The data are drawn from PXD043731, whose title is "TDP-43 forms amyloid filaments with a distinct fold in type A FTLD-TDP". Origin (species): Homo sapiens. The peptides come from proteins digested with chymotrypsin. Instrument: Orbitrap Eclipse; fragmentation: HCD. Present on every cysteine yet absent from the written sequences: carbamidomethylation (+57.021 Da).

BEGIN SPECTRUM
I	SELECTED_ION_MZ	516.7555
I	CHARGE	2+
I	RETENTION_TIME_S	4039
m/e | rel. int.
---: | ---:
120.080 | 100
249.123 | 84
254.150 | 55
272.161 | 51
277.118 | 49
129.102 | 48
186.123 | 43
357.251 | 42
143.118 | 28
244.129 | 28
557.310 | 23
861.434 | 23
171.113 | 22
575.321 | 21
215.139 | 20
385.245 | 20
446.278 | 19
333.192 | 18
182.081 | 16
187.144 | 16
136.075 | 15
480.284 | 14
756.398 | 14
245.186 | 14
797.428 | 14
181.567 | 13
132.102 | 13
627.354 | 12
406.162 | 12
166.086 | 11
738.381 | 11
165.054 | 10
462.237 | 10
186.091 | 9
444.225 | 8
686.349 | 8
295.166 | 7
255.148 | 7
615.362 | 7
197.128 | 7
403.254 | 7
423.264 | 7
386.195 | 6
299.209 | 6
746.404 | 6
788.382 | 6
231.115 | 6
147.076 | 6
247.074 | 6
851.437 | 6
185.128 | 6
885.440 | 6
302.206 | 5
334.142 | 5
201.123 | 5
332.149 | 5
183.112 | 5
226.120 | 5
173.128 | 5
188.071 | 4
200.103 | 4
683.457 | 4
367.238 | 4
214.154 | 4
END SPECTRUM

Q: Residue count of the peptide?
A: It has 8 residues.

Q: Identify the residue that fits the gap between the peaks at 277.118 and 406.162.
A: The observed gap, 129.044, agrees with the residue mass of glutamate (E), 129.043.

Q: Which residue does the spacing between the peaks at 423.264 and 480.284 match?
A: gap=57.020; residue=glycine (G); residue mass=57.021

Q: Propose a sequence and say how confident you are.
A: FEEFGKIY (prob. 99%)

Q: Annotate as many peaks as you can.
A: 182.081 y1+; 295.166 y2+; 423.264 y3+; 480.284 y4+; 627.354 y5+; 756.398 y6+; 885.440 y7+; 277.118 b2+; 406.162 b3+; 851.437 b7+; 738.381 y6-H2O+; 249.123 a2+; 299.209 internal-GKI; 333.192 internal-FGK; 334.142 internal-EFG; 446.278 internal-FGKI; 462.237 internal-EFGK; 120.080 imm(F); 136.075 imm(Y)

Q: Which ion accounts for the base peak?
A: The identity of the m/z 120.080 peak is imm(F): the immonium ion of phenylalanine.

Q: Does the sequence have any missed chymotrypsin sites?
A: 2 found, after F1 and F4.

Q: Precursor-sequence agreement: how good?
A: m/z (calc) = 516.7555; error = 0.0 ppm.